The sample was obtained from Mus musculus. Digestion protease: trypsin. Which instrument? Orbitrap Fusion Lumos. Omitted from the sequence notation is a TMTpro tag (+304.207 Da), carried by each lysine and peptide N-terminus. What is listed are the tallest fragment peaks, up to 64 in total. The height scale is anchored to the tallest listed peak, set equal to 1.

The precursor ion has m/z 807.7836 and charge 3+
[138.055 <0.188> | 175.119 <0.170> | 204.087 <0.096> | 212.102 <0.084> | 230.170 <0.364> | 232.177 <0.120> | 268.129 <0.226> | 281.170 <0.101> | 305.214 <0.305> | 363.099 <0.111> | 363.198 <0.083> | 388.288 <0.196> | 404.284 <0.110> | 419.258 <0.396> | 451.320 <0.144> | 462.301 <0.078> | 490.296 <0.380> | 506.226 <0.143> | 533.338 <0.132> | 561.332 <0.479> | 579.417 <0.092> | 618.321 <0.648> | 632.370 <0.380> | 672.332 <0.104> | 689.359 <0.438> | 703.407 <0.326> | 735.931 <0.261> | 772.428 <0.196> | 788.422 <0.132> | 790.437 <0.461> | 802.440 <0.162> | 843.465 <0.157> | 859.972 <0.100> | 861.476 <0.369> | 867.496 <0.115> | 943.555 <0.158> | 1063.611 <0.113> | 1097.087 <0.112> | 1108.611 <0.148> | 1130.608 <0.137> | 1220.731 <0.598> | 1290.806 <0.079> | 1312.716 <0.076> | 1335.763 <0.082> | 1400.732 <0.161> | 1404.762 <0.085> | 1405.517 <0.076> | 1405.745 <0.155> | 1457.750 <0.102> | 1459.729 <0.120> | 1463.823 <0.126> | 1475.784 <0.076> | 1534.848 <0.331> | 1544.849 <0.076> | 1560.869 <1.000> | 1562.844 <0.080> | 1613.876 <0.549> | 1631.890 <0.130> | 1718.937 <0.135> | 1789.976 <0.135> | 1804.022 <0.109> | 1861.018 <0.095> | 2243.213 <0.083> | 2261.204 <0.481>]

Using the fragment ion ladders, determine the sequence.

A precursor at m/z 807.7836 with charge 3+ means a neutral mass of 2420.329 Da.

y series, read from the C-terminus, beginning at water plus a proton (19.018):
y1 175.119: +156.101 = R
y3 363.198: +188.079 = a gap that could be G + M, or S + T
y ion 618.321: +255.123 = an open gap
y ion 689.359: +71.038 = A
y ion 788.422: +99.063 = V
y ion 1220.731: +432.309 = K(+304.21)
y ion 1335.763: +115.032 = D
y ion 1463.823: +128.060 = a gap that could be Q, or A + G
y ion 1560.869: +97.046 = P
y ion 1718.937: +158.068 = a gap that could be A + S, or G + T
y ion 1789.976: +71.039 = A
y ion 1861.018: +71.042 = A
Remainder from the last y ion to MH+: 560.32 = possibly Q + Q, after taking off the terminal +304.21

b series, N-terminal residue first, counted from a proton (1.007):
b1 419.258: +418.251 = N with the terminal +304.21
b2 490.296: +71.038 = A
b3 561.332: +71.036 = A
b4 632.370: +71.038 = A
b5 703.407: +71.037 = A
b6 790.437: +87.030 = S
b7 861.476: +71.039 = A
b ion 1804.022: +942.546 = an open gap

Together the steps give NAAAASAP[128.060 Da]DKVA[255.123 Da][188.079 Da]R, with each open stretch written as its mass.

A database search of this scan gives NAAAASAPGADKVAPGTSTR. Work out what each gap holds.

- GA: calculated 128.059, observed 128.060
- PGT: calculated 255.122, observed 255.123
- ST: calculated 188.080, observed 188.079
The peptide's calculated mass is 2420.327 Da.

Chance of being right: 0.99
Assignments: 175.119 y1, 305.214 whole tag, 363.198 y3, 419.258 b1, 462.301 a2, 490.296 b2, 533.338 a3, 561.332 b3, 618.321 y6, 632.370 b4, 672.332 y7-NH3, 689.359 y7, 703.407 b5, 772.428 b6-H2O, 788.422 y8, 790.437 b6, 843.465 b7-H2O, 859.972 y15++, 861.476 b7, 1220.731 y9, 1335.763 y10, 1463.823 y12, 1560.869 y13, 1718.937 y15, 1789.976 y16, 1804.022 b14, 1861.018 y17